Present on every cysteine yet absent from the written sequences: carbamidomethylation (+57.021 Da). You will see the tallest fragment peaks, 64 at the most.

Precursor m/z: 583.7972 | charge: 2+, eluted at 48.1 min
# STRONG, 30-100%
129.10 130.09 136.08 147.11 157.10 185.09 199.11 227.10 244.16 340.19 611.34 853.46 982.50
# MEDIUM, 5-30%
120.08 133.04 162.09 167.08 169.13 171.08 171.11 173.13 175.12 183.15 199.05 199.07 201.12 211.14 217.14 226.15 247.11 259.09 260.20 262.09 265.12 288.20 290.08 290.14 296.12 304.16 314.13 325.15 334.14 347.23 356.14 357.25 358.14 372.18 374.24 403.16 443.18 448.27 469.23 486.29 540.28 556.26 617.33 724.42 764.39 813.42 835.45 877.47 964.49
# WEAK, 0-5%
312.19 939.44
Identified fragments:
| m/z | ion |
|---|---|
| 147.11 | y1 |
| 260.20 | y2 |
| 347.23 | y3 |
| 448.27 | y4 |
| 611.34 | y5 |
| 724.42 | y6 |
| 853.46 | y7 |
| 982.50 | y8 |
| 540.28 | y9^2 |
| 185.09 | b2 |
| 314.13 | b3 |
| 443.18 | b4 |
| 556.26 | b5 |
| 129.10 | y1-H2O |
| 130.09 | y1-NH3 |
| 835.45 | y7-H2O |
| 964.49 | y8-H2O |
| 167.08 | b2-H2O |
| 296.12 | b3-H2O |
| 157.10 | a2 |
| 173.13 | int(SL-CO) |
| 199.11 | int(PE-CO) |
| 201.12 | int(SL) |
| 227.10 | int(PE) |
| 247.11 | int(YT-H2O) |
| 259.09 | int(EE) |
| 265.12 | int(YT) |
| 356.14 | int(PEE) |
| 372.18 | int(EEL) |
| 469.23 | int(PEEL) |
| 136.08 | immonium Y |
Sequence: SPEELYTSLK
Match confidence: 99%
Not ruled out: n/a
Error: -5.8 ppm
Matched intensity: 64%
Cleavages seen: 9 of 9
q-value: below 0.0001
Protein: tRNA (guanine(10)-N(2))-methyltransferase TRMT11 (Trmt11, Q9CWH5)
Protein's organism: Mus musculus
Observed mass: 1165.580 Da
Residues the ladder does not order: none

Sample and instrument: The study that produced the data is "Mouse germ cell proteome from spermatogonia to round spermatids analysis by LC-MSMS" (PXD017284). The sample material stems from Mus musculus. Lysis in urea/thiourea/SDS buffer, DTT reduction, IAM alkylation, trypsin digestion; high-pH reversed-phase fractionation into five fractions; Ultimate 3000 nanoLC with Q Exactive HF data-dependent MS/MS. The sample: material: male germ cells; fraction: fraction 1. Proteins were proteolysed with trypsin. Mass spectrometer: Q Exactive HF. Fragmentation method: HCD.